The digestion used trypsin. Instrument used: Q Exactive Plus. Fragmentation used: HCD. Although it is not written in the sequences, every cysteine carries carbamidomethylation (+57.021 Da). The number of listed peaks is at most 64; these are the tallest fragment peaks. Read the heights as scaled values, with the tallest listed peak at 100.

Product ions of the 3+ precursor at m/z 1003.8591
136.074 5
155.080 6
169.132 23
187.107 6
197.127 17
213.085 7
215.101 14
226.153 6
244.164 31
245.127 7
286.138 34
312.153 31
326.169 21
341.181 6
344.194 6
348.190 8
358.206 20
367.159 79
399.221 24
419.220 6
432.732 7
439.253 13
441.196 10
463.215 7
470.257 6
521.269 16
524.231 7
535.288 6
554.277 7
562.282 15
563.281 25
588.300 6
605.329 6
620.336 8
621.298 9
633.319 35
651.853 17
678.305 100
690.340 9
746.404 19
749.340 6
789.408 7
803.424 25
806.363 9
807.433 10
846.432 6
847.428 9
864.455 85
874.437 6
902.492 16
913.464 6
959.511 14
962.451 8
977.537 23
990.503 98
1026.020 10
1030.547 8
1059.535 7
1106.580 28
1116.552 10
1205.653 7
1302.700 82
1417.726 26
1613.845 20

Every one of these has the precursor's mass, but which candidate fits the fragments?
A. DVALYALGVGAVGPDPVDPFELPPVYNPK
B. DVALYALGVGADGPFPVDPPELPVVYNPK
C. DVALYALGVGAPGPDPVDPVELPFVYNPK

Candidate C.

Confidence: 99%
Ion assignments: Y immonium 136.07 | int PG 155.08 | int PV-CO 169.13 | a(2)+ 187.11 | int PV 197.13 | int PD 213.09 | b(2)+ 215.10 | y(2)-H2O+ 226.15 | y(2)+ 244.16 | int PF 245.13 | b(3)+ 286.14 | int DPV 312.15 | int PVE 326.17 | y(3)-NH3+ 341.18 | int PFV 344.19 | int ALY 348.19 | y(3)+ 358.21 | int PGPD 367.16 | b(4)+ 399.22 | y(7)++ 432.73 | int PVEL 439.25 | int DPVE 441.20 | y(4)+ 521.27 | int PDPVD 524.23 | b(5)+ 562.28 | int PGPDPV 563.28 | a(6)+ 605.33 | y(5)+ 620.34 | int PFVYN 621.30 | b(6)+ 633.32 | y(11)++ 651.85 | b(7)+ 746.40 | b(8)+ 803.42 | y(14)++ 807.43 | y(7)-NH3+ 847.43 | y(7)+ 864.46 | b(9)+ 902.49 | y(16)++ 913.46 | b(10)+ 959.51 | y(8)+ 977.54 | y(18)++ 990.50 | y(19)++ 1026.02 | b(11)+ 1030.55 | y(9)+ 1106.58 | y(10)+ 1205.65 | y(11)+ 1302.70 | y(12)+ 1417.73 | y(14)+ 1613.85